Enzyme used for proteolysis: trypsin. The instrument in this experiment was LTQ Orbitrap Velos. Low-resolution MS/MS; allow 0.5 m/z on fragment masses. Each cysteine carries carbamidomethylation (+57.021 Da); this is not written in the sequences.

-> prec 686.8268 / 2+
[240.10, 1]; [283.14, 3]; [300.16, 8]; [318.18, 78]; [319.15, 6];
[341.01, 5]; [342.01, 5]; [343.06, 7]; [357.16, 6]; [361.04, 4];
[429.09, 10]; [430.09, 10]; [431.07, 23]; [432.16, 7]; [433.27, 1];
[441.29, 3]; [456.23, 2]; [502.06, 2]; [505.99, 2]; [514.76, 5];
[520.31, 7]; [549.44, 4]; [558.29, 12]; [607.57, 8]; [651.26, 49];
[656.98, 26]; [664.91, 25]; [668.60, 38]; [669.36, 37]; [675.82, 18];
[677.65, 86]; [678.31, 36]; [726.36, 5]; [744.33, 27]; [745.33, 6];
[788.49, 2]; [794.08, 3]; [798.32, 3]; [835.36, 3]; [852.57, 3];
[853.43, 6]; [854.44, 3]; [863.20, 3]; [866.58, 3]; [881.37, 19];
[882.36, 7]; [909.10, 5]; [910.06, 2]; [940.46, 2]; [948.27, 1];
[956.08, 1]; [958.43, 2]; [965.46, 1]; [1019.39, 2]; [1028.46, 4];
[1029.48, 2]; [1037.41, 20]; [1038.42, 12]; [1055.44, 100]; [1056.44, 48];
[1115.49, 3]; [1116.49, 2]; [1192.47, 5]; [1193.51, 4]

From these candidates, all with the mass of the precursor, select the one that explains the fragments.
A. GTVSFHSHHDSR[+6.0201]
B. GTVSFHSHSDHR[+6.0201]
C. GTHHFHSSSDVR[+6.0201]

B, namely GTVSFHSHSDHR[+6.0201].

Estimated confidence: secure
Assignments: b10 = 1055.44, parent-H2O²⁺ = 677.65, y2 = 318.18, b10 13C = 1056.44, y6 = 744.33, b10-H2O = 1037.41, y7 = 881.37, b10-H2O 13C = 1038.42, y9²⁺ = 558.29, y2-H2O = 300.16, y7 13C = 882.36, y4 = 520.31, y6 13C = 745.33, b8 = 853.43, b11 = 1192.47, y8²⁺ = 514.76, y6-H2O = 726.36, y8 = 1028.46, b11 13C = 1193.51, y9 = 1115.49, b8-H2O = 835.36, y7²⁺ = 441.29, b8 13C = 854.44, b9 = 940.46, y9 13C = 1116.49, y8 13C = 1029.48, b3-H2O = 240.10